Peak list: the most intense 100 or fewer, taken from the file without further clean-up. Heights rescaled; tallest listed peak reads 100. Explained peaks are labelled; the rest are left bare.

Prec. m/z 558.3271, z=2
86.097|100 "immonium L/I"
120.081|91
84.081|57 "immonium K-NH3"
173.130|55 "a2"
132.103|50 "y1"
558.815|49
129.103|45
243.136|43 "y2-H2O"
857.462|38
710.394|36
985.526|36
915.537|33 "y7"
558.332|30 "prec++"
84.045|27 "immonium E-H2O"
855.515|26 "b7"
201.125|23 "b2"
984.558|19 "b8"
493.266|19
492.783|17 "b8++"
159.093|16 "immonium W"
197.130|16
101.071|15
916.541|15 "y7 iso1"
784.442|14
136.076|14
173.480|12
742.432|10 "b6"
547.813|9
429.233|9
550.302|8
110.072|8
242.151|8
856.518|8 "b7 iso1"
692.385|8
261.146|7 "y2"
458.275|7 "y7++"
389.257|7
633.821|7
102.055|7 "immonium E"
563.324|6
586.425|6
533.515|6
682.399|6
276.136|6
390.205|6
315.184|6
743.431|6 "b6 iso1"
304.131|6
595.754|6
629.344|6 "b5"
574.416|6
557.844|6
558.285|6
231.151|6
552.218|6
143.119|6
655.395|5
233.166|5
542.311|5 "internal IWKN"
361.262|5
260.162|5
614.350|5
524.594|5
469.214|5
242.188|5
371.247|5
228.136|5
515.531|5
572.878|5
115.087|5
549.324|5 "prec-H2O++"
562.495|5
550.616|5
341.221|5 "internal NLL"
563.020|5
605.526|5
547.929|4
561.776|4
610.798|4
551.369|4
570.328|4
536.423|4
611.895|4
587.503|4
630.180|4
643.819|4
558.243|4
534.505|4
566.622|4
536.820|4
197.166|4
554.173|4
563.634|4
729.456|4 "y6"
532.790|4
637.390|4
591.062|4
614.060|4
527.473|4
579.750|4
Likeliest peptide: SIWKNLLEL [near certain]
Modifications: none | Molecular formula: C53H86N12O14 | Precursor error: +0.9 ppm | Share of listed intensity explained: 45% | Cleavages seen: 6 of 8 | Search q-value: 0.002 | Protein match: U6 snRNA (guanine-N(2))-methyltransferase THUMPD2 (THUMPD2, Q9BTF0) | Protein positions: 110-118 | Neutral mass: 1114.640 Da | Stretches of unproven order: S1-I2, K4-N5

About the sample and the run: Sample: Homo sapiens. Recorded for this sample: run type: fraction series; strain: SK-N-MC expressing HLA-A*02:01; material: cells; health: Ewing sarcoma; treatment: interferon gamma; dose: 100 IU/mL; time: 24 h; extract: HLA class I peptides (bb7.2 immunoprecipitation); fraction: 6. Which protease was used? None; the peptides were measured undigested. Fragmentation was carried out by HCD, with Orbitrap Fusion as the instrument.